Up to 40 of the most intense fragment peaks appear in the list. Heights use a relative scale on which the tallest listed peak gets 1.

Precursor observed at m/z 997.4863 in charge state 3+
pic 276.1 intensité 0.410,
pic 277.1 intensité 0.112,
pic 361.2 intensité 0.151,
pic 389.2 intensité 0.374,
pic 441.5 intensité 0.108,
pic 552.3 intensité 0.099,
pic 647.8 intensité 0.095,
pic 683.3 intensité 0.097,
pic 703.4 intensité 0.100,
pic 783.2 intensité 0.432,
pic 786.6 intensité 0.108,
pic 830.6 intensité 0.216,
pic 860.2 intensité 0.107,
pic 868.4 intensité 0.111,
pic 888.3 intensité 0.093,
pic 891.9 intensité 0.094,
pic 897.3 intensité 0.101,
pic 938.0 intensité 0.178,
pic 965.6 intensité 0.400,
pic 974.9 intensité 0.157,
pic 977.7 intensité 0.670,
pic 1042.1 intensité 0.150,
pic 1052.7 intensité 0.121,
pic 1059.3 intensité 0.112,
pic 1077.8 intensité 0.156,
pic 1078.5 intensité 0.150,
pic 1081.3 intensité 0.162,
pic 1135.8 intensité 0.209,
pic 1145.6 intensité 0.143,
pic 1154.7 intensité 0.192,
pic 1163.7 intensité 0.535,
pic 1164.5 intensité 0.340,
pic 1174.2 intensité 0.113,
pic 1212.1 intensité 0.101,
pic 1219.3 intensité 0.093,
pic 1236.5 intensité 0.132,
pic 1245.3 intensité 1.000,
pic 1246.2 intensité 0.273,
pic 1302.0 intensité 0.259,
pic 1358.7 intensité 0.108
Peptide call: SGMLIYGDAEPVADEKNPREDSEINIK
ID confidence: probable, 90%
Not ruled out: none
Mods: none; Intensity explained: 52%; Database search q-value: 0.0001; Precursor neutral mass: 2989.437 Da; Order not shown by the fragments: S1-M3, G7-D8, P11-D14, E15-P18, R19-D21, S22-K27
Peak identities:
- y6, 703.4
- y9++, 552.3
- y13++, 786.6
- y17++, 977.7
- y18++, 1042.1
- y19++, 1077.8
- y21++, 1163.7
- y22++, 1245.3
- y23++, 1302.0
- y23+++, 868.4
- b3, 276.1
- b4, 389.2
- y21-H2O++, 1154.7
- a4, 361.2
- b20-NH3++ or b20-H2O++, 1078.5

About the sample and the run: Material from Xenopus laevis was analysed. Sample details: material: egg extract; extract: biotinylated H3.3 N-terminal tail peptide pull-down, streptavidin beads. Protein digestion was performed with trypsin. The instrument in this experiment was Orbitrap Fusion; ions were fragmented by HCD. Fragment tolerance: 0.5 m/z.